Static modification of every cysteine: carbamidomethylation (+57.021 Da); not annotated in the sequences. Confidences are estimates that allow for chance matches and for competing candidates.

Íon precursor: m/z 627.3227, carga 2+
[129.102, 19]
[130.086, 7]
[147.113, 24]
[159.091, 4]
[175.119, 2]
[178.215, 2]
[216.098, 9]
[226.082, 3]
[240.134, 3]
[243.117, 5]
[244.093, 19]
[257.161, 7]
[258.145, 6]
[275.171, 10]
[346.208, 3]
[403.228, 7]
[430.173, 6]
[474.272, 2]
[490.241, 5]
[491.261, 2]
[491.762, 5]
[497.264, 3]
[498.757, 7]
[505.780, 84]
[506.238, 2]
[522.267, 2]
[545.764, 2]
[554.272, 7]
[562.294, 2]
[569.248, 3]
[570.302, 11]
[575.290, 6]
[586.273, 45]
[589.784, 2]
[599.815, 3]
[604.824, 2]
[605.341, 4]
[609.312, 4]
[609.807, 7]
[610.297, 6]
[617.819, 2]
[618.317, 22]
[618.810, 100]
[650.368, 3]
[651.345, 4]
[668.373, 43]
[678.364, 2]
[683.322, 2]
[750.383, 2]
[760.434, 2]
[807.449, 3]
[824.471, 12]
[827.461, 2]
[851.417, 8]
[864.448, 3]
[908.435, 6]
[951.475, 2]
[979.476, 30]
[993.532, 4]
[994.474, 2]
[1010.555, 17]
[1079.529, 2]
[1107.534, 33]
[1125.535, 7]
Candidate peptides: {"NEWRPPAGAQK": "near certain, 99%"}
Molecular formula: C55H84N18O16
Calculated mass: 1252.6313 Da
Mass error: -0.3 ppm
Intensity explained: 86%
Precursor neutral mass: 1252.631 Da
Assignments: 618.81 [prec-NH3++] | 505.78 [y9++] | 586.27 [b4+] | 668.37 [y7+] | 1107.53 [b10+] | 979.48 [b9+] | 147.11 [y1+] | 618.32 [prec-H2O++] | 244.09 [b2+] | 129.10 [y1-H2O+] | 1010.56 [y9+] | 824.47 [y8+] | 570.30 [y10++] | 275.17 [y2+] | 216.10 [a2+] | 851.42 [b7+] | 554.27 [b10++] | 403.23 [y4+] | 257.16 [y2-H2O+] | 130.09 [y1-NH3+] | 908.44 [b8+] | 430.17 [b3+] | 258.15 [y2-NH3+] | 490.24 [b9++] | 993.53 [y9-NH3+] | 651.35 [y7-NH3+] | 159.09 [W immonium] | 226.08 [b2-H2O+] | 807.45 [y8-NH3+] | 569.25 [b4-NH3+] | 346.21 [y3+] | 497.26 [y9-NH3++] | 522.27 [internal-PPAGAQ] | 951.48 [a9+] | 474.27 [y5+] | 683.32 [b5+]

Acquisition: Sample conditions: run type: standard. Fragmentation | HCD. These are synthetic peptides, not a digest.